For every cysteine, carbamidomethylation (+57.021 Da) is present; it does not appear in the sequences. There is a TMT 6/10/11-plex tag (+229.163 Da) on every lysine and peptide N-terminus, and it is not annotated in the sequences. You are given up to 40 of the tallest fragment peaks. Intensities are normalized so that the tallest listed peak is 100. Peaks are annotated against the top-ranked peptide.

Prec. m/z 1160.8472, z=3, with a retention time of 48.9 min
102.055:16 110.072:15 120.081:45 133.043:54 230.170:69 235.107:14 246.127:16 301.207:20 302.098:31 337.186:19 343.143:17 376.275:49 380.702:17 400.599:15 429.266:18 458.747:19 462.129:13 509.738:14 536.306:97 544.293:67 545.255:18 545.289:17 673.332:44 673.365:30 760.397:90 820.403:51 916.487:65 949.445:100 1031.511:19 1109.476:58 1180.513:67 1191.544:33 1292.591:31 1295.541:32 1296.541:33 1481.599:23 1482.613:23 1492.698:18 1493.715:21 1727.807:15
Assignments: y1 at 376.275, y2 at 536.306, y3 at 673.365, y3^2 at 337.186, y4 at 760.397, y4^2 at 380.702, y6 at 916.487, y6^2 at 458.747, y7 at 1031.511, y8 at 1191.544, y9 at 1292.591, y11 at 1492.698, b1 at 301.207, b2 at 429.266, b3 at 544.293, b4 at 673.332, b5 at 820.403, b6 at 949.445, b7 at 1109.476, b8 at 1180.513, b9 at 1295.541, b11 at 1481.599, int SF at 235.107, int N(+0.98)GE at 302.098, int N(+0.98)GEC at 462.129, imm E at 102.055, imm H at 110.072, imm F at 120.081, imm C(cam) at 133.043, tag ion at 230.170, b9 13C at 1296.541, b11 13C at 1482.613
Peptide: AQDEFECAN(+0.98)GECISFSLTCDGVSHCK
Assignment confidence: almost certain, 98%
Modifications: deamidation on N9
Calculated mass: 3479.5144 Da
Bonds covered: 19 of 25
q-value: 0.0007
Protein: Prolow-density lipoprotein receptor-related protein 1 (Lrp1, G3V928)
Species: Rattus norvegicus
Stretches of unproven order: G10-E11, C12-F15, S16-L17, G21-V22

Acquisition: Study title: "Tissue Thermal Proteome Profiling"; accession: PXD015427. Material from Rattus norvegicus was analysed. The digesting enzyme was trypsin. Instrument and fragmentation method: Q Exactive, HCD.